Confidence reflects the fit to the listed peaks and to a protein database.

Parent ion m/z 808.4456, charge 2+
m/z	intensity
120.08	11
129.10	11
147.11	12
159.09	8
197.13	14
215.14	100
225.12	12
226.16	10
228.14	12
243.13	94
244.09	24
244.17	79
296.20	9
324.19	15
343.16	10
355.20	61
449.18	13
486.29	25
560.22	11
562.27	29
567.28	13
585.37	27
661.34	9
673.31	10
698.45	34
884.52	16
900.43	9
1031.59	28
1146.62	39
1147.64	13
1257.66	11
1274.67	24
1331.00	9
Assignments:
m/z 147.11: y1 +K
m/z 244.17: y2 +P
m/z 486.29: y4 +IE
m/z 585.37: y5 +V
m/z 698.45: y6 +L
m/z 884.52: y7 +W
m/z 1031.59: y8 +F
m/z 1146.62: y9 +D
m/z 1274.67: y10 +Q
m/z 243.13: b2 +EL
m/z 129.10: y1-18
m/z 355.20: y3-18
m/z 1257.66: y10-17
m/z 225.12: b2-18
m/z 324.19: b3-18
m/z 567.28: b5-18
m/z 900.43: b7-18
m/z 215.14: a2
m/z 228.14: int(VQ)
m/z 244.09: int(QD)
m/z 343.16: int(VQD)
m/z 449.18: int(DFW)
m/z 562.27: int(DFWL)
m/z 120.08: imm F
m/z 159.09: imm W
Assignment: ELVQDFWLVIEPK
Conf.: very high, 99%
Elemental formula: C78H118N16O21
Theoretical neutral mass: 1614.8657 Da
Precursor mass error: +6.7 ppm
Explained intensity: 89%
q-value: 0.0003
Neutral mass: 1614.877 Da

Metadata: Origin (species): Arabidopsis thaliana. The sample: strain: Col-0; genotype: wild type; material: seedlings (cotyledons); treatment: none (no lincomycin); time: 6 days after sowing; extract: soluble protein fraction. Digestion was done with trypsin. Instrument = Q Exactive.